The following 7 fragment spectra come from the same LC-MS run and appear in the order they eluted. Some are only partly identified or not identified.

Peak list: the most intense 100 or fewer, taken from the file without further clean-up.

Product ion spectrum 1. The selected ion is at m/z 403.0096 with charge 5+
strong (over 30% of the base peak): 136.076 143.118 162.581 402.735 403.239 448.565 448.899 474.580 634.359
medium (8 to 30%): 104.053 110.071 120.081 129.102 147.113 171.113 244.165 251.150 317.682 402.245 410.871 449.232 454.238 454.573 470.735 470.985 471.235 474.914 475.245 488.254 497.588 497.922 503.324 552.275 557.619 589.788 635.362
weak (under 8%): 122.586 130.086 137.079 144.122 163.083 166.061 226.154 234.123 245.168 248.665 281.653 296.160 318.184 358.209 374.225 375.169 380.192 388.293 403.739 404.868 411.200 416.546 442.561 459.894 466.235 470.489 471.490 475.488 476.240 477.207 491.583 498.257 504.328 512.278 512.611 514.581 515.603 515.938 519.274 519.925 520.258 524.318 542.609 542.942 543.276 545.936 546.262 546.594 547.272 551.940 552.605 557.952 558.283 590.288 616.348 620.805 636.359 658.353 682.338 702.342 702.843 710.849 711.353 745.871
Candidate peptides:
1. LHEN[Ammonia-loss]IARPSRADFYNPK, 0.65
Identified fragments: imm. H = 110.07 | imm. F = 120.08 | y2++ = 122.59 | y1-H2O+ = 129.10 | y1-NH3+ = 130.09 | imm. Y = 136.08 | imm. Y isotope = 137.08 | y1+ = 147.11 | y2-H2O+ = 226.15 | y2+ = 244.17 | y2+ isotope = 245.17 | b2+ = 251.15 | y3+ = 358.21 | internal YNP = 375.17 | b3+ = 380.19 | b12+++ = 448.57 | b12+++ isotope = 448.90 | b12+++ 2nd isotope = 449.23 | y12+++ = 474.58 | y12+++ isotope = 474.91 | y12+++ 2nd isotope = 475.25 | b4+ = 477.21 | b13+++ = 497.59 | b13+++ isotope = 497.92 | b13+++ 2nd isotope = 498.26 | y13+++ = 512.28 | y13+++ isotope = 512.61 | b14+++ = 551.94 | b14+++ isotope = 552.28 | b14+++ 2nd isotope = 552.61 | b13++ = 745.87

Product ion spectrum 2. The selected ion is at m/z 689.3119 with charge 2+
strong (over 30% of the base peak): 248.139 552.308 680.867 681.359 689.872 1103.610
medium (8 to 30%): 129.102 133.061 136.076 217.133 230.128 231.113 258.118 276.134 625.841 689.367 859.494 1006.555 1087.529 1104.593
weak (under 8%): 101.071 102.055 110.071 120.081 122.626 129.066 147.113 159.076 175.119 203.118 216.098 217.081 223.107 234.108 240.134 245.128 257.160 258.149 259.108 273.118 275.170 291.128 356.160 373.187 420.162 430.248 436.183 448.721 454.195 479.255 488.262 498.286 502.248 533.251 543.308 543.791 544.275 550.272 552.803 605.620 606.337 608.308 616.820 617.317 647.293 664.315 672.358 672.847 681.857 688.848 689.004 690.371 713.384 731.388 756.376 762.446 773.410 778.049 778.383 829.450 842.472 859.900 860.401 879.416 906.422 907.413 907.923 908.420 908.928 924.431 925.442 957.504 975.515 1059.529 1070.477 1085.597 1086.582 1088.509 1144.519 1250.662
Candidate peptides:
1. QHGNIGGPYYGTN, 0.90
Molecular formula: C60H84N18O20; Matched intensity: 11%; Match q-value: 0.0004
Identified fragments: a1+ = 101.07 | imm. H = 110.07 | y1+ = 133.06 | imm. Y = 136.08 | y2-H2O+ = 216.10 | y2-NH3+ = 217.08 | y2+ = 234.11 | y3-H2O+ = 273.12 | y3+ = 291.13 | b4-NH3+ = 420.16 | y4-H2O+ = 436.18 | y4+ = 454.20 | b5-NH3+ = 533.25 | b5+ = 550.27 | b7-NH3+ = 647.29 | b7+ = 664.32 | b9-H2O+ = 906.42 | b9-NH3+ = 907.41 | b9-NH3+ isotope = 908.42 | b9+ = 924.43 | b9+ isotope = 925.44 | b10-NH3+ = 1070.48 | b11+ = 1144.52

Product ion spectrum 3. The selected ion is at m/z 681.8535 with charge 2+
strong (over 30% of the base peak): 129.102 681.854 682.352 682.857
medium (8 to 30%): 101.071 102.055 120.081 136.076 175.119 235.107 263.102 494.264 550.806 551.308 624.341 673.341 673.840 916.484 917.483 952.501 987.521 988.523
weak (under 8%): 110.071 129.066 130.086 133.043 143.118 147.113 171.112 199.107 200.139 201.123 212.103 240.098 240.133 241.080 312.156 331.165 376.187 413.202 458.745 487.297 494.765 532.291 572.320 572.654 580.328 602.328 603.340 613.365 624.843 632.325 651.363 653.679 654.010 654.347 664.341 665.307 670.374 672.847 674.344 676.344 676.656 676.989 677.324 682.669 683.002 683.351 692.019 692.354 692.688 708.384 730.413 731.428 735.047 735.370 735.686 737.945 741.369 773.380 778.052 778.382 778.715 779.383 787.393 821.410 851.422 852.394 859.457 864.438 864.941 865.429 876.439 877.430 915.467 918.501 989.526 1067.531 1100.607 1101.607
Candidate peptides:
1. N[Deamidated]FLAGEKDNVVR, 0.99
Molecular formula: C59H95N17O20; Matched intensity: 61%; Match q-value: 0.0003
Identified fragments: imm. E = 102.06 | imm. F = 120.08 | y1+ = 175.12 | a2+ = 235.11 | b2+ = 263.10 | b3+ = 376.19 | y8++ = 458.75 | y4+ = 487.30 | y9++ = 494.26 | y9++ isotope = 494.77 | y10++ = 550.81 | y10++ isotope = 551.31 | y5+ = 602.33 | y11++ = 624.34 | y11++ isotope = 624.84 | precursor-H2O++ = 672.85 | precursor-NH3++ = 673.34 | precursor-NH3++ isotope = 673.84 | precursor-NH3++ 2nd isotope = 674.34 | precursor++ = 681.85 | precursor++ isotope = 682.35 | precursor++ 2nd isotope = 682.86 | y6+ = 730.41 | y7+ = 859.46 | y8+ = 916.48 | y8+ isotope = 917.48 | y9+ = 987.52 | y9+ isotope = 988.52 | y9+ 2nd isotope = 989.53 | y10+ = 1100.61 | y10+ isotope = 1101.61

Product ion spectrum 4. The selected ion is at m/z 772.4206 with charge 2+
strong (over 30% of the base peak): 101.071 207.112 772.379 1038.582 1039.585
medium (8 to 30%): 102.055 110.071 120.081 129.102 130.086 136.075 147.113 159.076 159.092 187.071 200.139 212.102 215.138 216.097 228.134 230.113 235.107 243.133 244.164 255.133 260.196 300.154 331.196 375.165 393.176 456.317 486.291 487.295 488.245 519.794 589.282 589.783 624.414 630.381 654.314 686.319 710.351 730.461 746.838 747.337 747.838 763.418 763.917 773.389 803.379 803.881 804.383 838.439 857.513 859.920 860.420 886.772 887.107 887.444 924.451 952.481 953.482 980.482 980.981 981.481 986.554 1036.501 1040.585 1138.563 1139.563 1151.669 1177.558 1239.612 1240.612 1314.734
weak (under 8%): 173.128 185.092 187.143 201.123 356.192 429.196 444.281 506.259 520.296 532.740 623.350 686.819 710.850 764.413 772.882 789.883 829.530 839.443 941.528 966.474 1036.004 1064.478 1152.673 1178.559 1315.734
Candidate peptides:
1. QTYLPSETPAPLVK, 0.99
Molecular formula: C71H114N16O22; Matched intensity: 34%; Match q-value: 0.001
Identified fragments: a1+ = 101.07 | imm. E = 102.06 | y1-H2O+ = 129.10 | y1-NH3+ = 130.09 | imm. Y = 136.08 | y1+ = 147.11 | b2-H2O+ = 212.10 | b2+ = 230.11 | b3-H2O+ = 375.17 | b3+ = 393.18 | y4+ = 456.32 | b4-H2O+ = 488.25 | b4+ = 506.26 | y10++ = 519.79 | y10++ isotope = 520.30 | precursor-H2O++ = 763.42 | precursor-H2O++ isotope = 763.92 | precursor-H2O++ 2nd isotope = 764.41 | y9+ = 941.53 | y10+ = 1038.58 | y10+ isotope = 1039.59 | y10+ 2nd isotope = 1040.59 | y11+ = 1151.67 | y11+ isotope = 1152.67 | y12+ = 1314.73 | y12+ isotope = 1315.73

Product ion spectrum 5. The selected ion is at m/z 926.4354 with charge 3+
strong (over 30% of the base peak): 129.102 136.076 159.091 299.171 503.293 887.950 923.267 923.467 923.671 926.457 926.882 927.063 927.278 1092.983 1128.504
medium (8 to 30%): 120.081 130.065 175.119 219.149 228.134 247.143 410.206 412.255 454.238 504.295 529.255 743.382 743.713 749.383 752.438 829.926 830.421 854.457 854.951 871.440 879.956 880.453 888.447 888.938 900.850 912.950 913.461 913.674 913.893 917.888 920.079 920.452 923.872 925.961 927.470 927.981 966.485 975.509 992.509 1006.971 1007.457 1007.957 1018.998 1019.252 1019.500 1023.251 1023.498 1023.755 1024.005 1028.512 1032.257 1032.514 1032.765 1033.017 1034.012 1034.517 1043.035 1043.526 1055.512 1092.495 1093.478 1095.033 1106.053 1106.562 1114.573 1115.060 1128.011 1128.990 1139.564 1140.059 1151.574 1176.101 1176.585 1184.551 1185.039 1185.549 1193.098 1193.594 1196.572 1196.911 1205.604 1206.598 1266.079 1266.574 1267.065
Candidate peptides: no confident match

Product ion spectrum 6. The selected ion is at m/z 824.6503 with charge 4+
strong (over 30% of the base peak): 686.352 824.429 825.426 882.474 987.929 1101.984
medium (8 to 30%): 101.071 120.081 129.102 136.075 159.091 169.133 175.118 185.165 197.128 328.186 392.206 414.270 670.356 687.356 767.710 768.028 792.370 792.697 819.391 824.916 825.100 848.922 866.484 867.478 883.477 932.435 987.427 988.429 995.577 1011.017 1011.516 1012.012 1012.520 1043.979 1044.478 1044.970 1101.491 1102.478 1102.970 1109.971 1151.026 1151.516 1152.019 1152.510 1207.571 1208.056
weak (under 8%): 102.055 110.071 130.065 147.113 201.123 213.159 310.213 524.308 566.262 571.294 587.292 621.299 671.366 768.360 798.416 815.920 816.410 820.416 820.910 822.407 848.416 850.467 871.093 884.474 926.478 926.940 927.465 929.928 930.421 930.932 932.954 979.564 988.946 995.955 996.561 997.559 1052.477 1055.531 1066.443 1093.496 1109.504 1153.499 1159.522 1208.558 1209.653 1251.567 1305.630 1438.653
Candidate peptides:
1. TPLM[Oxidation]QVPVLVDLN[Deamidated]GNHLWVNC[Carbamidomethyl]EQHYSSK, 0.90
Molecular formula: C145H223N39O45S2; Matched intensity: 38%; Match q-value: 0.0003
Identified fragments: imm. Q = 101.07 | imm. E = 102.06 | imm. H = 110.07 | y1-H2O+ = 129.10 | imm. Y = 136.08 | y1+ = 147.11 | imm. W = 159.09 | internal PVL = 310.21 | internal LVD = 328.19 | internal PVLVD = 524.31 | b5+ = 587.29 | y5+ = 621.30 | b6+ = 686.35 | b6+ isotope = 687.36 | b8+ = 882.47 | b8+ isotope = 883.48 | b8+ 2nd isotope = 884.47 | y15++ = 929.93 | y16++ = 987.43 | y16++ isotope = 987.93 | y16++ 2nd isotope = 988.43 | b9+ = 995.58 | y17++ = 1043.98 | y17++ isotope = 1044.48 | y18++ = 1101.49 | y18++ isotope = 1101.98 | y18++ 2nd isotope = 1102.48 | y19++ = 1151.03 | y20++ = 1207.57 | b11+ = 1209.65 | y10+ = 1251.57 | y22++ = 1305.63

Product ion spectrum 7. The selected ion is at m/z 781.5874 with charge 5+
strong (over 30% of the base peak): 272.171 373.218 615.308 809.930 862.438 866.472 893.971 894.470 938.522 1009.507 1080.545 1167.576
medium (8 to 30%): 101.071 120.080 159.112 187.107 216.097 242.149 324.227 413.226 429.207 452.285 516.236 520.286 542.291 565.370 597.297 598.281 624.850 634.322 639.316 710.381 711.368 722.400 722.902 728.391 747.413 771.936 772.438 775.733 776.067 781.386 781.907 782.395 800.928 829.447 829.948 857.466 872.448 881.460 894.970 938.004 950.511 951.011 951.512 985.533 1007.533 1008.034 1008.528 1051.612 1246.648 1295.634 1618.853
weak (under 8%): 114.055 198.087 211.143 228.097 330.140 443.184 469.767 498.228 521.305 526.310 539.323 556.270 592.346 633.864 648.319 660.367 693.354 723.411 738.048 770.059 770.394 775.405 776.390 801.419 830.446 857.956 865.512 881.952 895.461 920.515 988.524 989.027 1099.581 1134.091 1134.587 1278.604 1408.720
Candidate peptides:
1. GKHQQEEENEGGSILSGFTLEFLEHAFSVDKQIAK via the M+1 peak, 0.25
2. GKHQQEEEN[Deamidated]EGGSILSGFTLEFLEHAFSVDKQIAK, 0.20
3. GKHQQ[Deamidated]EEENEGGSILSGFTLEFLEHAFSVDKQIAK, 0.05
4. GKHQ[Deamidated]QEEENEGGSILSGFTLEFLEHAFSVDKQIAK, 0.05
Identified fragments for the leading candidate: imm. Q = 101.07 | imm. F = 120.08 | precursor^5 = 781.39 | y15-H2O++ = 872.45 | y15++ = 881.46 | y16++ = 938.00 | y17++ = 988.52 | y17++ isotope = 989.03 | y20++ = 1134.09 | y20++ isotope = 1134.59

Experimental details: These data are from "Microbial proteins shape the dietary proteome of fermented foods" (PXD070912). Bead-beating lysis in 5% SDS, S-Trap digestion with trypsin, 1 µg peptides on 75 cm PepMap C18 nanoLC, 140 min gradient, Orbitrap Exploris 480 DDA top-15. Recorded for this sample: material: tempeh; extract: SDS lysate, S-Trap tryptic peptides. Protein digestion was performed with trypsin. The measurements used Orbitrap Exploris 480 as the mass spectrometer and HCD for fragmentation.